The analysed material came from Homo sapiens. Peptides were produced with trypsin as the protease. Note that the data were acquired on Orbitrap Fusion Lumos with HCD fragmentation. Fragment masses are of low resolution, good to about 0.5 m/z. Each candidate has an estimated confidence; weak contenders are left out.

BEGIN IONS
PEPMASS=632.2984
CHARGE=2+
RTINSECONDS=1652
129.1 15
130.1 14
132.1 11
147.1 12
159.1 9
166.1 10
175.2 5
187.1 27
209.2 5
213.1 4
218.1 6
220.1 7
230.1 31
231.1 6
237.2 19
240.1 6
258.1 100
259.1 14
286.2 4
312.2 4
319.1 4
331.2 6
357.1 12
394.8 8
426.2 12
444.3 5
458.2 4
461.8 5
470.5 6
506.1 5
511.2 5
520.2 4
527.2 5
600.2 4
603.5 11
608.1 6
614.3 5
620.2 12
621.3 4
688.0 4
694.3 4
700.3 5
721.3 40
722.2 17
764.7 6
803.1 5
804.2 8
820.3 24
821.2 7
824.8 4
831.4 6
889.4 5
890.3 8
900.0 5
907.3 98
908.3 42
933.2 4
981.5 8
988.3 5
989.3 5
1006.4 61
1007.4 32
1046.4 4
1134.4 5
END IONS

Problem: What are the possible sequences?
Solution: AWVSVTNNCNR
Est. probability: 0.99

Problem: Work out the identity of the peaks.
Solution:
y1 175.2
y4 506.1
y5 620.2
y6 721.3
y7 820.3
y8 907.3
y9 1006.4
b2 258.1
b3 357.1
b4 444.3
y8-H2O 889.4
y8-NH3 890.3
y9-H2O 988.3
b2-H2O 240.1
b4-H2O 426.2
a2 230.1
imm. W 159.1
y5 isotope 621.3
y6 isotope 722.2
y7 isotope 821.2
y8 isotope 908.3
y9 isotope 1007.4

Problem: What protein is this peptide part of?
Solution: Titin (TTN, Q8WZ42), residues 27250 to 27260.